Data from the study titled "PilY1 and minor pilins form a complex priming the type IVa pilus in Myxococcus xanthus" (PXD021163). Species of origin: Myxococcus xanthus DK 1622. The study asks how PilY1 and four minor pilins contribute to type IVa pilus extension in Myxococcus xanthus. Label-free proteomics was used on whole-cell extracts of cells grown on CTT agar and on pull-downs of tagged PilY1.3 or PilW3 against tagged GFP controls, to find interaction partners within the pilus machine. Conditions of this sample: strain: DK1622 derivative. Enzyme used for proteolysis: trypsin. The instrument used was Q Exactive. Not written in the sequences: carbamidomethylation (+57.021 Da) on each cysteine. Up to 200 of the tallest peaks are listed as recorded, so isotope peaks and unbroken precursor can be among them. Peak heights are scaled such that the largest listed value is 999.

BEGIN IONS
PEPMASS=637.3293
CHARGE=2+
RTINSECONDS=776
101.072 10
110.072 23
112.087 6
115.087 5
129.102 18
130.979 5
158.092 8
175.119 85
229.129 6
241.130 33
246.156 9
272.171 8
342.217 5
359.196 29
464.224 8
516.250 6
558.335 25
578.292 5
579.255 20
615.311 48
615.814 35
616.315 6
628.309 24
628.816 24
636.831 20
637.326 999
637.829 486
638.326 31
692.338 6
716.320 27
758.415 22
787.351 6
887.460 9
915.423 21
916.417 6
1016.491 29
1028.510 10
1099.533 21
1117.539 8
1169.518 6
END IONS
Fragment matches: 637.33 -> precursor^2, 637.83 -> precursor^2 M+1, 175.12 -> y1, 241.13 -> b2-NH3, 638.33 -> precursor^2 M+2, 1016.49 -> y9, 716.32 -> b6, 558.34 -> y5, 758.42 -> y7, 1099.53 -> b10, 915.42 -> b8, 101.07 -> imm Q, 1028.51 -> b9, 246.16 -> y2, 887.46 -> y8, 158.09 -> y1-NH3, 229.13 -> y2-NH3, 112.09 -> imm R-NH3, 787.35 -> b7, 516.25 -> b4, 578.29 -> y10-NH3^2, 342.22 -> y3-NH3
Putative peptide: TREEAEAQLAR
Posterior probability: 0.99
Next best: nothing close
Modifications: none
Chemical formula: C51H88N18O20
Monoisotopic mass: 1272.6422 Da
Error: +1.4 ppm
Explained intensity: 86%
Protein match: Oxidoreductase, FAD/FMN-binding (MXAN_3389, Q1D6Y7)
Residues: 289-299
Observed mass: 1272.644 Da
Residues the ladder does not order: T1-R2, A5-E6